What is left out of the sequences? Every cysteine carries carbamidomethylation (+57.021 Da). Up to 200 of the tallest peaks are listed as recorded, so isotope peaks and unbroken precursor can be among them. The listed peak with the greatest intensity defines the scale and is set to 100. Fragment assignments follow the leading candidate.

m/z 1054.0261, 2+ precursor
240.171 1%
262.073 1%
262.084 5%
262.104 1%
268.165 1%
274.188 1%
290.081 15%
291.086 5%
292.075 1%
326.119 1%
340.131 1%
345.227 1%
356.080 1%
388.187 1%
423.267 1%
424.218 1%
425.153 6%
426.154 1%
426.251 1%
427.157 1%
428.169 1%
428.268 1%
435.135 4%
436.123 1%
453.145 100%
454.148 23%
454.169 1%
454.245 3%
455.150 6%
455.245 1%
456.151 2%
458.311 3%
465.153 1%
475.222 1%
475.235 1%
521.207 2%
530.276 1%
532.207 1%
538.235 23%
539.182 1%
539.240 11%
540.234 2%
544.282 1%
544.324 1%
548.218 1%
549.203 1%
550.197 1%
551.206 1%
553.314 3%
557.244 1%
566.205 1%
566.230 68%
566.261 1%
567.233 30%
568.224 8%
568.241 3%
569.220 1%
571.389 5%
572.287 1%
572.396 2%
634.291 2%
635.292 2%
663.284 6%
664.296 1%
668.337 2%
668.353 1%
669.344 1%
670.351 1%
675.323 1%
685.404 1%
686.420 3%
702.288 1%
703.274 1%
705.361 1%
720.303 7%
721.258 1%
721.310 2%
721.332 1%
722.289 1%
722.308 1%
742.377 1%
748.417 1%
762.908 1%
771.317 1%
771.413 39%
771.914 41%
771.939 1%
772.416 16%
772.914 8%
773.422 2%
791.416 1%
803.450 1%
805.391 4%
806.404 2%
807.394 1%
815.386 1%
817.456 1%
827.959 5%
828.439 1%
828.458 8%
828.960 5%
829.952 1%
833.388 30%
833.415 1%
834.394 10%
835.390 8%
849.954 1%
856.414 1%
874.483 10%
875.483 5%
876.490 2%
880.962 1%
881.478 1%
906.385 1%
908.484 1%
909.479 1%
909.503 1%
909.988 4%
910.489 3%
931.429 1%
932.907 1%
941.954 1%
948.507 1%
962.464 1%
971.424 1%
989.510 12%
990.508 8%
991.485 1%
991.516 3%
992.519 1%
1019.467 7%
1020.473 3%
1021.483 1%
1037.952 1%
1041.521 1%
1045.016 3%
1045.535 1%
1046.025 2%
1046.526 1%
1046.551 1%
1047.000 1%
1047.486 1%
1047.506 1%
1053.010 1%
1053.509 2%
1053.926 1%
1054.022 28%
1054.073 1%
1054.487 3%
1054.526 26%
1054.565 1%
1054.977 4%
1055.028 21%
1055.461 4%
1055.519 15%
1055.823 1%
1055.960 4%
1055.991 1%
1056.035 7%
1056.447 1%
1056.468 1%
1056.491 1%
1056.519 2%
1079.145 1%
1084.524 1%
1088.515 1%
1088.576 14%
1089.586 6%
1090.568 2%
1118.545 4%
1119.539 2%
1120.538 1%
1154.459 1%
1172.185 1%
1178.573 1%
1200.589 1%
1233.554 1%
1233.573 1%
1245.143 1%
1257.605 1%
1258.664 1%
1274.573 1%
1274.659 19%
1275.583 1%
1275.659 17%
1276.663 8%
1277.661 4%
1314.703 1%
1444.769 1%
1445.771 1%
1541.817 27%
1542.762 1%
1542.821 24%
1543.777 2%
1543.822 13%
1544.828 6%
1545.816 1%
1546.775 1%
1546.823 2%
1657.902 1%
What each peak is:
* 274.19 = y2
* 345.23 = y3
* 458.31 = y4
* 571.39 = y5
* 686.42 = y6
* 817.46 = y7
* 874.48 = y8
* 989.51 = y9
* 1088.58 = y10
* 1274.66 = y11
* 1444.77 = y13
* 1541.82 = y14
* 771.41 = y14(2+)
* 827.96 = y15(2+)
* 909.48 = y16(2+)
* 290.08 = b2
* 453.15 = b3
* 566.23 = b4
* 663.28 = b5
* 720.30 = b6
* 833.39 = b7
* 1019.47 = b8
* 1118.55 = b9
* 1233.57 = b10
* 762.91 = y14-NH3(2+)
* 435.14 = b3-H2O
* 548.22 = b4-H2O
* 702.29 = b6-H2O
* 815.39 = b7-H2O
* 262.08 = a2
* 425.15 = a3
* 538.24 = a4
* 635.29 = a5
* 805.39 = a7
* 1045.02 = parent-H2O(2+)
* 1054.02 = parent(2+)
* 268.17 = internal IPG
* 454.25 = internal PGIW
* 553.31 = internal PGIWV
* 668.34 = internal PGIWVD
* 291.09 = b2 isotope
* 426.15 = a3 isotope
* 454.15 = b3 isotope
* 455.15 = b3 2nd isotope
* 455.25 = internal PGIW isotope
* 456.15 = b3 3rd isotope
* 539.24 = a4 isotope
* 567.23 = b4 isotope
* 568.24 = b4 2nd isotope
* 572.40 = y5 isotope
* 669.34 = internal PGIWVD isotope
* 721.31 = b6 isotope
* 722.31 = b6 2nd isotope
* 771.91 = y14(2+) isotope
* 772.42 = y14(2+) 2nd isotope
* 772.91 = y14(2+) 3rd isotope
* 828.46 = y15(2+) isotope
* 828.96 = y15(2+) 2nd isotope
* 834.39 = b7 isotope
* 875.48 = y8 isotope
* 876.49 = y8 2nd isotope
* 990.51 = y9 isotope
* 991.52 = y9 2nd isotope
* 992.52 = y9 3rd isotope
* 1020.47 = b8 isotope
* 1021.48 = b8 2nd isotope
* 1054.53 = parent(2+) isotope
* 1055.03 = parent(2+) 2nd isotope
* 1089.59 = y10 isotope
* 1119.54 = b9 isotope
* 1120.54 = b9 2nd isotope
* 1275.66 = y11 isotope
* 1276.66 = y11 2nd isotope
* 1277.66 = y11 3rd isotope
* 1445.77 = y13 isotope
* 1542.82 = y14 isotope
* 1543.82 = y14 2nd isotope
* 1544.83 = y14 3rd isotope
Best match: CEYIPGIWVDGMDILAVR
Probability: 0.99
Chemical formula: C95H147N23O27S2
Calculated mass: 2106.0278 Da
Mass error: +4.7 ppm
Matched intensity: 83%
Backbone bonds with an ion: 15 of 17
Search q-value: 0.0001
Measured neutral mass: 2106.038 Da

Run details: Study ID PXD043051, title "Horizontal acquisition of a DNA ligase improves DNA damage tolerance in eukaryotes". Taxonomy: Adineta vaga. Enzyme: trypsin. Spectrometer: timsTOF Pro.